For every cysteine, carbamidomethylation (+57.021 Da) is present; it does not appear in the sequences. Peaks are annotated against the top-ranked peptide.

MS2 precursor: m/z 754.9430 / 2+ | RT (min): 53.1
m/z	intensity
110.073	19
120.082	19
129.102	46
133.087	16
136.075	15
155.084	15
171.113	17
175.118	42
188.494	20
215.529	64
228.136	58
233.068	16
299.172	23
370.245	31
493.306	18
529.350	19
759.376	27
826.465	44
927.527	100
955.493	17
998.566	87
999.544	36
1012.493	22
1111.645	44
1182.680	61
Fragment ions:
y9: 927.527
y10: 998.566
y12: 1182.680
b3: 228.136
y8: 826.465
y11: 1111.645
y1: 175.118
y5: 529.350
b6-H2O: 493.306
b2: 171.113
Interpretation: GLGVALATAPEVAIAR
Assignment confidence: almost certain, 99%
Other candidates: n/a
Modified residues: none | Calculated mass: 1507.8722 Da | Share of listed intensity explained: 56% | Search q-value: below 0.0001 | Species: Mycobacterium tuberculosis | Observed mass: 1507.871 Da | Residues the ladder does not order: G1-L2, A9-E11, V12-A15

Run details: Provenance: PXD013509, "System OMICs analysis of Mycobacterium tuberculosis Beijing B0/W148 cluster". Species: Mycobacterium tuberculosis. Conditions of this sample: material: cells; medium: Middlebrook 7H9 with OADC; extract: whole-cell lysate, in-gel trypsin digest. Cleaved with trypsin. Mass spectrometer used: Q Exactive.